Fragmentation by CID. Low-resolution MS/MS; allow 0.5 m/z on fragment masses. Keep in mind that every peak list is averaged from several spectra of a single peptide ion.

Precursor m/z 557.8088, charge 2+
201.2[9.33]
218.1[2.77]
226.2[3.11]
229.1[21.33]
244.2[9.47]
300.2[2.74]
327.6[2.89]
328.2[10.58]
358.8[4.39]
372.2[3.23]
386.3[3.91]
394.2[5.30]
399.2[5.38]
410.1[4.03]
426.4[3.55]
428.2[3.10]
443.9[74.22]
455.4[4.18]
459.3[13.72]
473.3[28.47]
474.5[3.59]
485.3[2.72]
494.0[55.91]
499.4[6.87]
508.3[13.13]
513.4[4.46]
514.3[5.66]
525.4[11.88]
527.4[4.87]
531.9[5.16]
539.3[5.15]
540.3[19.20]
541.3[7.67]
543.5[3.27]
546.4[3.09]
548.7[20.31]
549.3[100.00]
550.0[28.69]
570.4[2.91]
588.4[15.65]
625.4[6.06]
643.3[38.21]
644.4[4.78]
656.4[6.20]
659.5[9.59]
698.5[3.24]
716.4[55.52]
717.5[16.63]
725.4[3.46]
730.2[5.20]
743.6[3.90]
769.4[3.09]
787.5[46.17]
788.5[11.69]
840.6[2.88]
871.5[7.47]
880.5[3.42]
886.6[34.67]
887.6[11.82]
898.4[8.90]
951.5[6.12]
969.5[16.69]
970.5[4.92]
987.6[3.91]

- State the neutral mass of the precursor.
  It comes to 1113.603 Da, via (m/z − 1.00728) × 2.

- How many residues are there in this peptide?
  A total of 11 residues.

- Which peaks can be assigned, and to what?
  y2 = 244.2, y3 = 372.2, y4 = 459.3, y5 = 588.4, y6 = 659.5, y7 = 716.4, y7^2 = 358.8, y8 = 787.5, y9 = 886.6, y9^2 = 443.9, y10^2 = 508.3, b2 = 229.1, b3 = 328.2, b4 = 399.2, b6 = 527.4, b7 = 656.4, b9 = 871.5, y2-H2O = 226.2, y5-H2O = 570.4, y7-H2O = 698.5, y8-H2O = 769.4, b8-H2O = 725.4, b10-NH3 = 951.5, a2 = 201.2, a3 = 300.2, precursor-H2O^2 = 549.3, y7 iso1 = 717.5, y8 iso1 = 788.5, y9 iso1 = 887.6

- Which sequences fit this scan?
  1. VEVAGAESKPK, near certain

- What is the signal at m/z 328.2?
  The ion b3 accounts for m/z 328.2: the first 3 residues (VEV), charge 1+.

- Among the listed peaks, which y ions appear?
  y2, y3, y4, y5, y6, y7, y8, y9 and y10.

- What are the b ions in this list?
  b2, b3, b4, b6, b7 and b9.

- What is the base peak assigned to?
  What appears at m/z 549.3 is precursor-H2O^2, namely the whole peptide after loss of water.